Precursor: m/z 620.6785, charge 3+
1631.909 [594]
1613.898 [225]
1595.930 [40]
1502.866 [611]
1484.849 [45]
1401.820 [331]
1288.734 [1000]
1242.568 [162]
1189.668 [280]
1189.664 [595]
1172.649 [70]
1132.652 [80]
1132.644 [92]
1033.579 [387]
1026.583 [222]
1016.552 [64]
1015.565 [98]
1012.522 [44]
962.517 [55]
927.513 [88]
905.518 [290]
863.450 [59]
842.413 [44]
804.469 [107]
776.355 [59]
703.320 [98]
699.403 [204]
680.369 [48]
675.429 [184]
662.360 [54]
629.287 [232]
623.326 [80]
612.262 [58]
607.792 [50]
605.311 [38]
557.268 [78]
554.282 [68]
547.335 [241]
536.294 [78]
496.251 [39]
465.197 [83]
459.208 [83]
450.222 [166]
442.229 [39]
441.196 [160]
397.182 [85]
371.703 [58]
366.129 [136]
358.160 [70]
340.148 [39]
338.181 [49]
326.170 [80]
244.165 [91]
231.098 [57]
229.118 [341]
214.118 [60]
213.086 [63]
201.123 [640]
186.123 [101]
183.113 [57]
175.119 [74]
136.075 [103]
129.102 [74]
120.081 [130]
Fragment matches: 120.08 -> F immonium; 175.12 -> y_1; 201.12 -> a_2; 213.09 -> int. ET-H2O; 229.12 -> b_2; 231.10 -> int. ET; 340.15 -> b_3-H2O; 358.16 -> b_3; 441.20 -> b_4-H2O; 459.21 -> b_4; 547.34 -> y_4; 554.28 -> b_5-H2O; 675.43 -> y_5; 804.47 -> y_6; 905.52 -> y_7; 1015.57 -> y_8-H2O; 1016.55 -> y_8-NH3; 1033.58 -> y_8; 1132.64 -> y_9; 1172.65 -> y_10-NH3; 1189.67 -> y_10; 1288.73 -> y_11; 1401.82 -> y_12; 1484.85 -> y_13-H2O; 1502.87 -> y_13; 1613.90 -> y_14-H2O; 1631.91 -> y_14
Candidate: DLETIVGVQTEKPFKR (confident)
PTMs: none; Mass error: -0.9 ppm; Cleavages seen: 12 of 15; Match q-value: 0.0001; Protein: Formate acetyltransferase (pflB, Q99WZ7); Residues: 93-108; Precursor neutral mass: 1859.014 Da; Residues the ladder does not order: D1-L2, P13-K15

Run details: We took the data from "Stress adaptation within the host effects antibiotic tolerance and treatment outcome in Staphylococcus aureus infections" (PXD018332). Species: Staphylococcus aureus. The sample: extract: insoluble protein fraction, trypsin digest. Protease: trypsin. Run on Q Exactive.